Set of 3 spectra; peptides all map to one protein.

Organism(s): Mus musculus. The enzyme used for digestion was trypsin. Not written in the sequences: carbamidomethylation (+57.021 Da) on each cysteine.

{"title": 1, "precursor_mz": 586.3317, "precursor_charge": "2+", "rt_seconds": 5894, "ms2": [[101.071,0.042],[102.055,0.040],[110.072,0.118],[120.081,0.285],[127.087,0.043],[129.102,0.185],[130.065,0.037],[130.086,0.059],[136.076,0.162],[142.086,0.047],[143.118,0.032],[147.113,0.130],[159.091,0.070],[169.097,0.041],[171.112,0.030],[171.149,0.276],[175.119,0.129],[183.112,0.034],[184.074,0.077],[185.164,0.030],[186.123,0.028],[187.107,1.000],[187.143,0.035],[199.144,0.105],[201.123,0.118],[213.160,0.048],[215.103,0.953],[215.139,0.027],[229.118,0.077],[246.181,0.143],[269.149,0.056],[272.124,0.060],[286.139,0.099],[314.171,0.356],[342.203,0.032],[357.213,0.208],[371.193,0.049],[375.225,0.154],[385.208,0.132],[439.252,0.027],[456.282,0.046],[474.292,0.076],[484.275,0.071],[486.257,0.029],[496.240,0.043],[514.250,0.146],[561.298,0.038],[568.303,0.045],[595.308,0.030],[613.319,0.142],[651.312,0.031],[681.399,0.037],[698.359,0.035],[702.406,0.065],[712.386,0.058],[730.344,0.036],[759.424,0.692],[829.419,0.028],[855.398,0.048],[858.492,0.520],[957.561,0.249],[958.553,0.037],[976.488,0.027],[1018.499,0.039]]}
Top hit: DVVVGDLVEVK
Match probability: 99%
Marked peaks: 102.055 = imm E, 129.102 = y1-H2O, 130.086 = y1-NH3, 147.113 = y1, 171.149 = internal VV-CO, 185.164 = internal LV-CO, 187.107 = a2, 199.144 = internal VV, 201.123 = internal DL-CO, 213.160 = internal LV, 215.103 = b2, 229.118 = internal DL, 246.181 = y2, 272.124 = internal VGD, 286.139 = internal GDL, 314.171 = b3, 342.203 = internal LVE, 357.213 = y3-H2O, 371.193 = internal VVGD, 375.225 = y3, 385.208 = internal VGDL, 456.282 = y4-H2O, 474.292 = y4, 702.406 = y6, 759.424 = y7, 858.492 = y8, 957.561 = y9

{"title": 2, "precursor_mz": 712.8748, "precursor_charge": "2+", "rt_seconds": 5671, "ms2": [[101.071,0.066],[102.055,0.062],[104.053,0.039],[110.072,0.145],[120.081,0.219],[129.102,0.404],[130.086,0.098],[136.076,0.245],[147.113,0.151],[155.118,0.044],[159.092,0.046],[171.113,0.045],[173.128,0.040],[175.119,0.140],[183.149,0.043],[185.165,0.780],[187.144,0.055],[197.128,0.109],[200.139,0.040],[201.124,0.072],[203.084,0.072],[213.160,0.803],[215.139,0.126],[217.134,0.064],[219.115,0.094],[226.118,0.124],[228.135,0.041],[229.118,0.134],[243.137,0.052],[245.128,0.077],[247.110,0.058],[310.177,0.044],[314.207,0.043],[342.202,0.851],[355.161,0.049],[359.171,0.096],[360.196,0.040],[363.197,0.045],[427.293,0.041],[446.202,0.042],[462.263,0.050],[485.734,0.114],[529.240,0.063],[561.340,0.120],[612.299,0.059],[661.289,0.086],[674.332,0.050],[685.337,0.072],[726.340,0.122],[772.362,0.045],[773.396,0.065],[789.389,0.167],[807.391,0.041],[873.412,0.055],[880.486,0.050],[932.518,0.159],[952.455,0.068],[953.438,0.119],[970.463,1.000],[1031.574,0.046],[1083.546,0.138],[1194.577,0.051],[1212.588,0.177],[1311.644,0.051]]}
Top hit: IVEIPFNSTNKY
Match probability: 99%
Marked peaks: 102.055 = imm E, 120.081 = imm F, 136.076 = imm Y, 185.165 = a2, 201.124 = internal VE-CO, 213.160 = b2, 217.134 = internal PF-CO, 229.118 = internal VE, 245.128 = internal PF, 310.177 = y2, 314.207 = a3, 342.202 = b3, 355.161 = y6-NH3^2, 359.171 = internal PFN, 446.202 = internal PFNS, 485.734 = y8^2, 612.299 = y5, 661.289 = internal PFNSTN, 726.340 = y6, 873.412 = y7, 952.455 = y8-H2O, 953.438 = y8-NH3, 970.463 = y8, 1083.546 = y9, 1194.577 = y10-H2O, 1212.588 = y10

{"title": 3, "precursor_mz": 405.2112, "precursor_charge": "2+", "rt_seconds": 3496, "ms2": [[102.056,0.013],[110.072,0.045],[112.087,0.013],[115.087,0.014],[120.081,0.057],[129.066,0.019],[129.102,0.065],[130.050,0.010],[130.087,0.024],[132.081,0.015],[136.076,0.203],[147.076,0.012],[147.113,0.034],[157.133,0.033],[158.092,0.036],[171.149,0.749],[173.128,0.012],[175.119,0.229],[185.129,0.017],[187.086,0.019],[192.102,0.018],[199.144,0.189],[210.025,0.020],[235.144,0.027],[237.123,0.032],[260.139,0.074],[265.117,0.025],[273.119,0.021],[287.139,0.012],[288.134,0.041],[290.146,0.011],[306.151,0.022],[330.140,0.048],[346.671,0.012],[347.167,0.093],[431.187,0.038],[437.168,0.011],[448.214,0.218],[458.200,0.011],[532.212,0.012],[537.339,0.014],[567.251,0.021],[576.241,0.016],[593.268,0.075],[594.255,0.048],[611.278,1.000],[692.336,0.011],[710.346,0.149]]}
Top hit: VVYTGDR
Match probability: 99%
Marked peaks: 112.087 = imm R-NH3, 136.076 = imm Y, 158.092 = y1-NH3, 171.149 = a2, 175.119 = y1, 199.144 = b2, 237.123 = internal YT-CO, 265.117 = internal YT, 273.119 = y2-NH3, 290.146 = y2, 330.140 = y3-NH3, 346.671 = y6-H2O^2, 347.167 = y3, 431.187 = y4-NH3, 437.168 = internal YTGD, 448.214 = y4, 593.268 = y5-H2O, 594.255 = y5-NH3, 611.278 = y5, 692.336 = y6-H2O, 710.346 = y6

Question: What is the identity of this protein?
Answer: Sodium/potassium-transporting ATPase subunit alpha-1 (Atp1a1, Q8VDN2).

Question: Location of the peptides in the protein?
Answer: DVVVGDLVEVK (184-194), VVYTGDR (258-264), IVEIPFNSTNKY (477-488).

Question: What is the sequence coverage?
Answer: The sequence coverage is 30 of 1023 residues, equal to 3%.